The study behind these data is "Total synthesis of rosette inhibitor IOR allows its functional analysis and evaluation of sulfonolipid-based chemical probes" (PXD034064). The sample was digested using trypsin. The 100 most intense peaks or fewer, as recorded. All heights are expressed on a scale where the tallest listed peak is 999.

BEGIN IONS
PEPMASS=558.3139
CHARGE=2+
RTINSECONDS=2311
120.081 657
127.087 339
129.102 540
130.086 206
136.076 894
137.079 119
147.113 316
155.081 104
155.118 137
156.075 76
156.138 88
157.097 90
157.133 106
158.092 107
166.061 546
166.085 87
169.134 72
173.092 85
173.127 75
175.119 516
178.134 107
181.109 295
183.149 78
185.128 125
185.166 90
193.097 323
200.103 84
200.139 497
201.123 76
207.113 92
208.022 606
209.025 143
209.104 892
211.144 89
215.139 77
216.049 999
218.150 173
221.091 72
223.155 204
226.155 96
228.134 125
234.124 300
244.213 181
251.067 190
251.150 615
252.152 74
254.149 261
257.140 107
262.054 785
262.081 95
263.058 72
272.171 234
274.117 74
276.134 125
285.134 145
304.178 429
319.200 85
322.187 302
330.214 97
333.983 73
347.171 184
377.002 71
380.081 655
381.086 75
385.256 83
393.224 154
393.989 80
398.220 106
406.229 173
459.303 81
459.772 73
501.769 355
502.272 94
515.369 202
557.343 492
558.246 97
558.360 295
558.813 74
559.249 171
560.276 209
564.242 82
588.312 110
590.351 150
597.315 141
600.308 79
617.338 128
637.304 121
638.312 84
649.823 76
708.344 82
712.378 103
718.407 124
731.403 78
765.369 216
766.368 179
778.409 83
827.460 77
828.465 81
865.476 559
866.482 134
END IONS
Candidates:
#1 IHFQALSTAK (confident, 99%)
Modified residues: none | Molecular formula: C51H82N14O14 | Monoisotopic mass: 1114.6135 Da | Matched intensity: 25% | Bond coverage: 9 of 9 | Protein's organism: Echinicola pacifica | Measured neutral mass: 1114.613 Da
Identified fragments: imm F 120.081, y1-H2O 129.102, y1-NH3 130.086, y1 147.113, y2-H2O 200.139, y2-NH3 201.123, y2 218.150, a2 223.155, b2 251.150, b2 M+1 252.152, y3 319.200, b3 398.220, y4 406.229, y9++ 501.769, y9++ M+1 502.272, y6 590.351, b5 597.315, y7 718.407, y8 865.476, y8 M+1 866.482